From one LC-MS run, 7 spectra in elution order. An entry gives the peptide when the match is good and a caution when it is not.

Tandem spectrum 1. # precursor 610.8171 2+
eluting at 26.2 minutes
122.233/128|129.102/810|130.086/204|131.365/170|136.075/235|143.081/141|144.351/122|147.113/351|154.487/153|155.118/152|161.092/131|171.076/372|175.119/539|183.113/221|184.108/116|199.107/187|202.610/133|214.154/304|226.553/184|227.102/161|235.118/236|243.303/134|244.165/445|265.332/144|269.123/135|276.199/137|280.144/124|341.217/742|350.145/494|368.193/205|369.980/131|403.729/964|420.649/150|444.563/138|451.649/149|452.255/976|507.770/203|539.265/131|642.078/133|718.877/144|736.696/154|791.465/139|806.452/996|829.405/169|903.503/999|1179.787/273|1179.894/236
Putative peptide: unassigned
Precursor neutral mass: 1219.620 Da

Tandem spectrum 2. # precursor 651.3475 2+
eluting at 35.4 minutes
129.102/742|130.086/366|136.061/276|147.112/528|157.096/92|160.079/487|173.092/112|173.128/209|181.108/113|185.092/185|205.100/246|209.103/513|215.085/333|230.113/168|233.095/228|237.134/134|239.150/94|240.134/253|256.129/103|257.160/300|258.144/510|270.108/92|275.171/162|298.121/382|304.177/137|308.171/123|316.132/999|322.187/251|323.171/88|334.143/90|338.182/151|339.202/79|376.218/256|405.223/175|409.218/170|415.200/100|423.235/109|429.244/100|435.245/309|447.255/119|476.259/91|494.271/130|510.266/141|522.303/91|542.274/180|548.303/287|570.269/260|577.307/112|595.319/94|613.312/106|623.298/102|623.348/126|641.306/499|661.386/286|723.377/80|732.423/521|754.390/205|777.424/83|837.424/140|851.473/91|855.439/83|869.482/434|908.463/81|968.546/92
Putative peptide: unassigned
Precursor neutral mass: 1300.680 Da

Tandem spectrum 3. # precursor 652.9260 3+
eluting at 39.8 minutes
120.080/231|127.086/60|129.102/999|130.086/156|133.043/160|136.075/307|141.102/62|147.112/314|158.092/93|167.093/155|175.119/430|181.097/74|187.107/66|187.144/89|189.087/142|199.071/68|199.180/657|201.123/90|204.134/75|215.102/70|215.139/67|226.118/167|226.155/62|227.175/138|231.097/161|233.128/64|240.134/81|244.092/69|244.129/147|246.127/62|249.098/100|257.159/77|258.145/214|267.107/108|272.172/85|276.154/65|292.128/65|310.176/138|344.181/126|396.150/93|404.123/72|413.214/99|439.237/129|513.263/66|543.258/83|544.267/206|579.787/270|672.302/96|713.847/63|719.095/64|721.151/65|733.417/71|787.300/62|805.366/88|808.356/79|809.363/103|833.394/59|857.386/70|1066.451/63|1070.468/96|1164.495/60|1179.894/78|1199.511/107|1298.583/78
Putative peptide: unassigned
Precursor neutral mass: 1955.756 Da

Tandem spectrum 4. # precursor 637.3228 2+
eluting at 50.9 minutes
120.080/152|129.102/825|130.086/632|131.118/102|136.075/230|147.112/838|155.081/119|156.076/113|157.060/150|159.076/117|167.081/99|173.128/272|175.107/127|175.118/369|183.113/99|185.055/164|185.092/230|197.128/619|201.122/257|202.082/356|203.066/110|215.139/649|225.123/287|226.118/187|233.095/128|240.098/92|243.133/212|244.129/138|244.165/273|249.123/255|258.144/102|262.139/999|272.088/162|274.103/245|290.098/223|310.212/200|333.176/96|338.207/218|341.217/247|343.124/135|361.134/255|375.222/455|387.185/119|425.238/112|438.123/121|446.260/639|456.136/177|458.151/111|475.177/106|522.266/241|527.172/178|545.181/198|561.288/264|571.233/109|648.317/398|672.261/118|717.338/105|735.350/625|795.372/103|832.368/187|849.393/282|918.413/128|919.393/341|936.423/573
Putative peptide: no reliable match
Precursor neutral mass: 1272.631 Da

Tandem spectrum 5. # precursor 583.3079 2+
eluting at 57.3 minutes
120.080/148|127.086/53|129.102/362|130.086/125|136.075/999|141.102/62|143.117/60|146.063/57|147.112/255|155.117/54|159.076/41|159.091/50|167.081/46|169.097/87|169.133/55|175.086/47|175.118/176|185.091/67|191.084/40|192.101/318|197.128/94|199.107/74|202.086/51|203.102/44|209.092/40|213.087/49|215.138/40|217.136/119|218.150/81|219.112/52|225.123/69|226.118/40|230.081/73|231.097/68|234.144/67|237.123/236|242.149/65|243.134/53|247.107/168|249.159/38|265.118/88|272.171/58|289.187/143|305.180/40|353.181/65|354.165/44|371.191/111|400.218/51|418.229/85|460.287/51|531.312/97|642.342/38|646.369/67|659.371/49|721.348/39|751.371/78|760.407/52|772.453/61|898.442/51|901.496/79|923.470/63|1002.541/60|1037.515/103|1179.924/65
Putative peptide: YTELQLEAAK
Confidence in the match: 0.99
Other contenders: -
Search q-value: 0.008
Organism: Homo sapiens
Precursor neutral mass: 1164.601 Da
Annotation: y1 at 147.11; y2 at 218.15; y3 at 289.19; y4 at 418.23; y5 at 531.31; y6 at 659.37; y7 at 772.45; y8 at 901.50; y9 at 1002.54; b2 at 265.12; y1-H2O at 129.10; y1-NH3 at 130.09; y4-H2O at 400.22; y6-NH3 at 642.34; b2-H2O at 247.11; a2 at 237.12; internal-TE-CO at 203.10; internal-TE-H2O at 213.09; internal-EL-CO at 215.14; internal-EL-H2O at 225.12; internal-TE at 231.10; internal-LQ at 242.15; internal-EL at 243.13; internal-ELQ-H2O at 353.18; internal-ELQ at 371.19; immonium Y at 136.08

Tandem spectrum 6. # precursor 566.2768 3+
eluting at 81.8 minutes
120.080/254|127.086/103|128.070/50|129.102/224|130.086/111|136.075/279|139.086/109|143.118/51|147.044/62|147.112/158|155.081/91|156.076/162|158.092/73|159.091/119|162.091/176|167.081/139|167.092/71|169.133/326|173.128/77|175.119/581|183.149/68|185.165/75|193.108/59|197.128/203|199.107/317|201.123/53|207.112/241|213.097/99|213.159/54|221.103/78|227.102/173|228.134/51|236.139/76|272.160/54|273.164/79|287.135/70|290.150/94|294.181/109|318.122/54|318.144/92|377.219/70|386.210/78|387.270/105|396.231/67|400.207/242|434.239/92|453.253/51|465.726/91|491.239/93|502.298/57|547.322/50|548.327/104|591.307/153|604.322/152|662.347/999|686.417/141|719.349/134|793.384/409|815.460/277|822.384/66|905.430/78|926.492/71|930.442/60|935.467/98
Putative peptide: unassigned
Precursor neutral mass: 1695.809 Da

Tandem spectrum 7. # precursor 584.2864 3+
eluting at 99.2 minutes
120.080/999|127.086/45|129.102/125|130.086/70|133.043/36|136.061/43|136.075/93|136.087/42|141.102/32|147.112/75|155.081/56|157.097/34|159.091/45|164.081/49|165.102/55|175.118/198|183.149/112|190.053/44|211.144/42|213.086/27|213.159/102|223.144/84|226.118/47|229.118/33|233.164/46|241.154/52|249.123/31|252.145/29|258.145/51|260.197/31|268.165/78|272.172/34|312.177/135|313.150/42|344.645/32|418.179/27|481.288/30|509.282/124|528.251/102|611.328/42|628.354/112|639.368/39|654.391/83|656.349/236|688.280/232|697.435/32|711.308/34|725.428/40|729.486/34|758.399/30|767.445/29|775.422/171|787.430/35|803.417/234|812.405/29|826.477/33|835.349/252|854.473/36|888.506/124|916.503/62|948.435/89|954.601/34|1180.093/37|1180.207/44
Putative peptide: unassigned
Precursor neutral mass: 1749.837 Da

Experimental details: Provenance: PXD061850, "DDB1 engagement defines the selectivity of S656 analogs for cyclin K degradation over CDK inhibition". Organism(s): Homo sapiens. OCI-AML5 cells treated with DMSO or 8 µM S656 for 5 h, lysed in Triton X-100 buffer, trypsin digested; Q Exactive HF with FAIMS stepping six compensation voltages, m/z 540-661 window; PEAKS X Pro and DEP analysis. Sample details: strain: OCI-AML5; material: cells. The protein sample was treated with trypsin for digestion. MS instrument: Q Exactive HF | fragmentation: HCD.